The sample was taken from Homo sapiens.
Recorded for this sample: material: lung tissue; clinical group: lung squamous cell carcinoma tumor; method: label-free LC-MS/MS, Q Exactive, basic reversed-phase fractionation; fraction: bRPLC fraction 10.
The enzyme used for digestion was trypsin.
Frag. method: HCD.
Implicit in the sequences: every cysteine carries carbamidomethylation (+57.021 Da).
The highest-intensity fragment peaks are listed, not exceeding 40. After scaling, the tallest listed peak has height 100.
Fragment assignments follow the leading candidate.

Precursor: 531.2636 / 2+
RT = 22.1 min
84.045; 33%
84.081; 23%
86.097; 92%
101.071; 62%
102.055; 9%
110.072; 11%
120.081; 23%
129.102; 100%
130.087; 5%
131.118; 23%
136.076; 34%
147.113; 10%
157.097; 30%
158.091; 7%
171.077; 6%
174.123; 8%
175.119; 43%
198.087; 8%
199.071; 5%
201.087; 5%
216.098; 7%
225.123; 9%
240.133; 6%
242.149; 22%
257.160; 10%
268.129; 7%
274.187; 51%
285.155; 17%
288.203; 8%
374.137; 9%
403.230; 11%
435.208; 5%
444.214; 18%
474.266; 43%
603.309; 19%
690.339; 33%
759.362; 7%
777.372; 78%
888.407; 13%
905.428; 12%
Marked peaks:
ion	m/z
Imm-E-H2O	84.045
Imm-L/I	86.097
Imm-Q	101.071
Imm-E	102.055
a1	129.102
b1	157.097
y1-NH3	158.091
y1	175.119
internal QS-H2O	198.087
internal EA	201.087
internal QS	216.098
a2	257.160
b2-NH3	268.129
y2	274.187
b2	285.155
y3	403.230
y8-H2O 2+	444.214
y4	474.266
y5	603.309
y6	690.339
y7-H2O	759.362
y7	777.372
y8-NH3	888.407
y8	905.428
Candidate: (carb)-LQSSEAEVR - very strong
Chemical formula: C42H72N14O18 | Intensity explained: 78% | Source protein: Ribosome-binding protein 1 (RRBP1, Q9P2E9) | Position in protein: 922-930 | Observed mass: 1060.513 Da